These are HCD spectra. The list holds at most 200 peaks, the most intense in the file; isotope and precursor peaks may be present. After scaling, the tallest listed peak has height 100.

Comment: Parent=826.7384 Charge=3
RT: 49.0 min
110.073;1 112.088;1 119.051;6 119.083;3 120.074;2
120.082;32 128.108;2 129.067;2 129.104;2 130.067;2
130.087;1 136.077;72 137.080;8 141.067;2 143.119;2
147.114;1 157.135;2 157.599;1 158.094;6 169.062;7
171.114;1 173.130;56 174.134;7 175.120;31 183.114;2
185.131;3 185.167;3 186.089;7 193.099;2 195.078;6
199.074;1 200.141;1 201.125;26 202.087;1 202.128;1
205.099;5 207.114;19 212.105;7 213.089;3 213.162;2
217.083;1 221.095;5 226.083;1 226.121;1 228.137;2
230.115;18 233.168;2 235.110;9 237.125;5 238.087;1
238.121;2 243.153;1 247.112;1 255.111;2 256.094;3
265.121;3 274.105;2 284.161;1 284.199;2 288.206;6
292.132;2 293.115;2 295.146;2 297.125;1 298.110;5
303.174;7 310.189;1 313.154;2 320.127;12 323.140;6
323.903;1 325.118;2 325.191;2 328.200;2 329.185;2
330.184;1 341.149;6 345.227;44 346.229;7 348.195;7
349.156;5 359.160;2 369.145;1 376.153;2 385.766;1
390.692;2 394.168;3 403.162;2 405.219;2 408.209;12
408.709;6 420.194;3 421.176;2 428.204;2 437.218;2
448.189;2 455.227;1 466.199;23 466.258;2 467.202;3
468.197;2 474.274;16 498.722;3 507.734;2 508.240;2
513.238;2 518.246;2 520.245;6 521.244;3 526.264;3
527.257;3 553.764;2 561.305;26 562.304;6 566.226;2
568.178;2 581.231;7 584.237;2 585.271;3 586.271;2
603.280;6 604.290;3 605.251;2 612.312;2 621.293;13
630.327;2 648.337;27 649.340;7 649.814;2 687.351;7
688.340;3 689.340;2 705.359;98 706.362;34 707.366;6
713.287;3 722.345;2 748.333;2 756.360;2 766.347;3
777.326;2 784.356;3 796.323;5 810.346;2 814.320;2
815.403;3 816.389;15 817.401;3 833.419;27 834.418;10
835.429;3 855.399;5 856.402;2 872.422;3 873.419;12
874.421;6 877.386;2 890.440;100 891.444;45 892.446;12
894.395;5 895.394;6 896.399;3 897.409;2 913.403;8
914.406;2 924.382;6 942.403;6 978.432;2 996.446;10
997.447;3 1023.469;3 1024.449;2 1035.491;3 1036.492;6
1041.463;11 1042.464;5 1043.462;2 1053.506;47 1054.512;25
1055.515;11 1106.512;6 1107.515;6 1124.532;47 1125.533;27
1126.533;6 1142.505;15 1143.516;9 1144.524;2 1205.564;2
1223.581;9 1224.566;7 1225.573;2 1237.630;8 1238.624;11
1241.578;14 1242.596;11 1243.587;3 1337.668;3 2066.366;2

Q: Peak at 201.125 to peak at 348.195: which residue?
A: The residue matching the gap of 147.070 is phenylalanine (F), residue mass 147.068.

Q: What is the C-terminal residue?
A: Arginine [R].

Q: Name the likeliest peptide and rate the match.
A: SLFGDTYETQVIAYGQGSSEGLR [secure, 99%]

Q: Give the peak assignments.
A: 175.120 is y1 | 288.206 is y2 | 345.227 is y3 | 474.274 is y4 | 561.305 is y5 | 648.337 is y6 | 705.359 is y7 | 833.419 is y8 | 890.440 is y9 | 1053.506 is y10 | 527.257 is y10²⁺ | 1237.630 is y12 | 201.125 is b2 | 348.195 is b3 | 405.219 is b4 | 520.245 is b5 | 621.293 is b6 | 784.356 is b7 | 913.403 is b8 | 1142.505 is b10 | 1241.578 is b11 | 158.094 is y1-NH3 | 328.200 is y3-NH3 | 630.327 is y6-H2O | 687.351 is y7-H2O | 815.403 is y8-H2O | 816.389 is y8-NH3 | 408.209 is y8-H2O²⁺ | 872.422 is y9-H2O | 873.419 is y9-NH3 | 1035.491 is y10-H2O | 518.246 is y10-H2O²⁺ | 1107.515 is y11-NH3 | 553.764 is y11-H2O²⁺ | 183.114 is b2-H2O | 330.184 is b3-H2O | 603.280 is b6-H2O | 766.347 is b7-H2O | 895.394 is b8-H2O | 996.446 is b9-H2O | 173.130 is a2 | 756.360 is a7 | 143.119 is internal GL-CO | 157.135 is internal IA-CO | 171.114 is internal GL | 185.131 is internal IA | 185.167 is internal VI-CO | 186.089 is internal GQ | 193.099 is internal YG-CO | 199.074 is internal DT-H2O | 200.141 is internal QV-CO | 205.099 is internal FG | 207.114 is internal AY-CO | 212.105 is internal TQ-H2O | 213.162 is internal VI | 217.083 is internal DT | 221.095 is internal YG | 228.137 is internal QV | 230.115 is internal TQ | 235.110 is internal AY | 237.125 is internal TY-CO | 247.112 is internal TY-H2O | 256.094 is internal GDT-H2O | 265.121 is internal TY | 274.105 is internal GDT | 284.199 is internal VIA | 292.132 is internal AYG | 293.115 is internal YE | 320.127 is internal FGD | 329.185 is internal TQV | 341.149 is internal ETQ-H2O | 349.156 is internal YGQ | 359.160 is internal ETQ | 420.194 is internal AYGQ | 421.176 is internal FGDT | 112.088 is imm(R-NH3) | 120.082 is imm(F) | 136.077 is imm(Y) | 137.080 is imm(Y)+i | 174.134 is a2+i | 202.128 is b2+i | 346.229 is y3+i | 408.709 is y8-H2O²⁺+i | 521.244 is b5+i | 562.304 is y5+i | 649.340 is y6+i | 706.362 is y7+i | 707.366 is y7+2i | 834.418 is y8+i | 835.429 is y8+2i | 874.421 is y9-NH3+i | 891.444 is y9+i | 892.446 is y9+2i | 896.399 is b8-H2O+i | 897.409 is b8-H2O+2i | 914.406 is b8+i | 997.447 is b9-H2O+i | 1054.512 is y10+i | 1055.515 is y10+2i | 1143.516 is b10+i | 1144.524 is b10+2i | 1238.624 is y12+i